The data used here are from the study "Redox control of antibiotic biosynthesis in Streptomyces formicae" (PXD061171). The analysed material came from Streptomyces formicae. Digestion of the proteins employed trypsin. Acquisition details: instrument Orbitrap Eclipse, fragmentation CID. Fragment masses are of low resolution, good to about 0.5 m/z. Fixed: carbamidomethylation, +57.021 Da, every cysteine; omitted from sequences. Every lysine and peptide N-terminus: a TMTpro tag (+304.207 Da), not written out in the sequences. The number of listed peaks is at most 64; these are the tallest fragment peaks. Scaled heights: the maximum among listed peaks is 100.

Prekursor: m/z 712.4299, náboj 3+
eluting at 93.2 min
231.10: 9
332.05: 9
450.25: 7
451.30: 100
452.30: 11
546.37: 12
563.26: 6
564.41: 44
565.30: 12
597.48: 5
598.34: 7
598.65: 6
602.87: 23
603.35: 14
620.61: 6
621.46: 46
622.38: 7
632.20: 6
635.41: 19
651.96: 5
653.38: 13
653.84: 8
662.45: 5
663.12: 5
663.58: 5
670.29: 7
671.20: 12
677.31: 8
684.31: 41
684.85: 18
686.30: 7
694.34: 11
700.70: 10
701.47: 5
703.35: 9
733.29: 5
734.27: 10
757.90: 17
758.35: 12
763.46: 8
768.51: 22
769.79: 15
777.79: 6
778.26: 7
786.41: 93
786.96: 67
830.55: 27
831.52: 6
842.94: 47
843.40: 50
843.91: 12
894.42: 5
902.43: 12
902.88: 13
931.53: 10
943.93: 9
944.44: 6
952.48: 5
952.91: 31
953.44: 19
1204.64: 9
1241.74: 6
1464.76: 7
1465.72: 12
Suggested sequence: IIGIEPGTGVMQALK
Est. probability: 99%
Modifications: only the fixed ones | Backbone bonds with an ion: 6 of 14 | Protein match: Glycine betaine ABC transport system, permease/glycine betaine-binding protein OpuABC (KY5_1420c, A0A291Q4I4) | Location: 720-734 | Protein's organism: Streptomyces formicae | Precursor neutral mass: 2134.268 Da
Interpreted peaks:
mz,ion
451.30,y1
452.30,y1 iso1
546.37,y2-H2O
564.41,y2
565.30,y2 iso1
621.46,b10++
635.41,y3
653.38,y10++
763.46,y4
786.41,b13++
830.55,b5
831.52,b5 iso1
843.40,b14++
894.42,y5
1241.74,b10